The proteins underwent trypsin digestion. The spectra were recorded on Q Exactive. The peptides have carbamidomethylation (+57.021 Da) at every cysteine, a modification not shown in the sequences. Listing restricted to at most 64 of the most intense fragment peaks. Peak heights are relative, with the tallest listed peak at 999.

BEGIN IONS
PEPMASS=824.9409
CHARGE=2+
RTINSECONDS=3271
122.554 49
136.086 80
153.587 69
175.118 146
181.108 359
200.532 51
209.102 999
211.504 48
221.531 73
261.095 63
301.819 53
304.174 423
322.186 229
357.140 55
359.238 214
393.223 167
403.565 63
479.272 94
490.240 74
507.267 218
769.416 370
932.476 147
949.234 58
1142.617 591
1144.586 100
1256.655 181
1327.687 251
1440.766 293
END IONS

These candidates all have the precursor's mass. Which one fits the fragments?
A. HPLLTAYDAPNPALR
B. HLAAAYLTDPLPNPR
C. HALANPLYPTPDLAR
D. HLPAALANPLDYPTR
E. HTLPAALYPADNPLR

Choice C, HALANPLYPTPDLAR.

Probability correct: 0.99
Annotation:
175.118	y1
181.108	a2
209.102	b2
304.174	b3-H2O
322.186	b3
359.238	y3
393.223	b4
479.272	a5
490.240	b5-NH3
507.267	b5
769.416	y7
932.476	y8
1142.617	y10
1256.655	y11
1327.687	y12
1440.766	y13